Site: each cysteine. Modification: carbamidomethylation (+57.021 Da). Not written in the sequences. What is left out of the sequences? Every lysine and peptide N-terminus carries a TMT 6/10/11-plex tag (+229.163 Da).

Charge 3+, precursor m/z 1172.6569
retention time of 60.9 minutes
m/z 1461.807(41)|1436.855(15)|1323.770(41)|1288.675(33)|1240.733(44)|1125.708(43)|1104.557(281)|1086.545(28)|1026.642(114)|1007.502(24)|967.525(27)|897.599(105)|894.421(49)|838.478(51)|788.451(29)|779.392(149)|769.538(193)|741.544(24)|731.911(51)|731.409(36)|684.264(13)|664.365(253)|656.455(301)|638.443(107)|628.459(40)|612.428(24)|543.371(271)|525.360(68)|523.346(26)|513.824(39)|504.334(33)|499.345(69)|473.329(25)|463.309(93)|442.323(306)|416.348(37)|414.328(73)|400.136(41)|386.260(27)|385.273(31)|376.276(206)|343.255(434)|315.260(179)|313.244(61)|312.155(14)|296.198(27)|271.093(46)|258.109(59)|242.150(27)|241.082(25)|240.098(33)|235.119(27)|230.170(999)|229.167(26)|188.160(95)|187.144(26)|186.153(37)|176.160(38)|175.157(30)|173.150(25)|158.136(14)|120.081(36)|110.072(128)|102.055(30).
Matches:
  LVTLLQEVDTIEQETIKPLDDCQK, 0.99
Modifications: only the fixed ones
Calculated mass: 3514.9413 Da
Backbone bonds with an ion: 18 of 23
Protein match: Cytokine receptor-like factor 3 (Crlf3, Q9Z2L7)
Protein positions: 74-97
Organism: Mus musculus
Neutral mass: 3514.949 Da
Identified fragments:
230.170	intact tag
343.255	b1
442.323	b2
656.455	b4
1104.557	y7
543.371	b3
664.365	y3
376.276	y1
769.538	b5
315.260	a1
779.392	y4
1026.642	b7
638.443	b4-H2O
897.599	b6
414.328	a2
525.360	b3-H2O
258.109	int. QE
731.911	y8^2 M+1
838.478	y10^2
894.421	y5
1240.733	b9
1125.708	b8
1461.807	y8
1323.770	b10-H2O
628.459	a4
731.409	y8^2
240.098	int. QE-H2O
504.334	y2
102.055	immonium E
1086.545	y7-H2O
242.150	int. LQ
741.544	a5
1007.502	y6
1436.855	b11-H2O

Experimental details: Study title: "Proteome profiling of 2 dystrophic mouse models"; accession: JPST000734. This one is from Mus musculus. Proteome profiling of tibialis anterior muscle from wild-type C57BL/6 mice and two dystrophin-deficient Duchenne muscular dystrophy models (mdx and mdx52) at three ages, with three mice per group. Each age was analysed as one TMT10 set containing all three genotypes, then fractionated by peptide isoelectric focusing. The sample: strain: C57BL/6 background; material: tibialis anterior muscle; health: mixed: healthy and Duchenne muscular dystrophy models; multiplexed genotypes: wild type, mdx, mdx52 (3 mice each); fraction: IEF fraction 22. Digestion protease: trypsin. Fragmentation was carried out by HCD, with Q Exactive as the instrument.